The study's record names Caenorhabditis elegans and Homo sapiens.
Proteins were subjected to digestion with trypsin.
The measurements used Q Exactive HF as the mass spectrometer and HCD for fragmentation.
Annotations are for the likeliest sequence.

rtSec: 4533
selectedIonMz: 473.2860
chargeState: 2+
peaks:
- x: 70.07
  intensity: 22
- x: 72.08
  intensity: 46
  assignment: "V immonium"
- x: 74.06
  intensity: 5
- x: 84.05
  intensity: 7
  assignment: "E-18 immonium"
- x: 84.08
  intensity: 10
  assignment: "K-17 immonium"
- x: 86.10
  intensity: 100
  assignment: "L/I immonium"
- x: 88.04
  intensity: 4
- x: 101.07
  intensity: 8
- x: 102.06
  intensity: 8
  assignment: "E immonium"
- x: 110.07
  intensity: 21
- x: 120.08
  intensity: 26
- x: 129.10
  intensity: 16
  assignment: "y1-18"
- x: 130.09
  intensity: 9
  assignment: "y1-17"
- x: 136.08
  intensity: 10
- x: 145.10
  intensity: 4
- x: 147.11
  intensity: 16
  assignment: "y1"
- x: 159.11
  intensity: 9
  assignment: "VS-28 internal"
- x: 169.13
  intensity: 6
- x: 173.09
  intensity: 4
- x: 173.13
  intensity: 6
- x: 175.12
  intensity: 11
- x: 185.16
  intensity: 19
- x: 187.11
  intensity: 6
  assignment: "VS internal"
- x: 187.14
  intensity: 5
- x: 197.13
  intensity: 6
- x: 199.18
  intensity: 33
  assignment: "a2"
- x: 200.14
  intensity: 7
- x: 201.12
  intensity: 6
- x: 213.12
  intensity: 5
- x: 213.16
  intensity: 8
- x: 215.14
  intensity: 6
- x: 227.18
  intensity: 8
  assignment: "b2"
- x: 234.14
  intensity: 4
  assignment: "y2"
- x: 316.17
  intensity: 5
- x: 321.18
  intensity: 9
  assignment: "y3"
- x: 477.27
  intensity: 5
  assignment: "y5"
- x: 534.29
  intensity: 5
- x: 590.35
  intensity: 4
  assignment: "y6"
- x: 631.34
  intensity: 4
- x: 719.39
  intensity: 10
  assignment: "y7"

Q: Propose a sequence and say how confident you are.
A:
  LIELGVSSK (98%)

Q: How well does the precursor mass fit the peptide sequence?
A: Against the calculated m/z of 473.2844, the error is +3.4 ppm.

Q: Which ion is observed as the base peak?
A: mz=86.10; ion=L/I immonium; description=the immonium ion of leucine or isoleucine

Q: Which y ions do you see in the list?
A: y1, y2, y3, y5, y6 and y7.

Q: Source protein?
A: K Homology domain-containing protein (ascc-1, A9Z1L6, Caenorhabditis elegans), residues 300 to 308.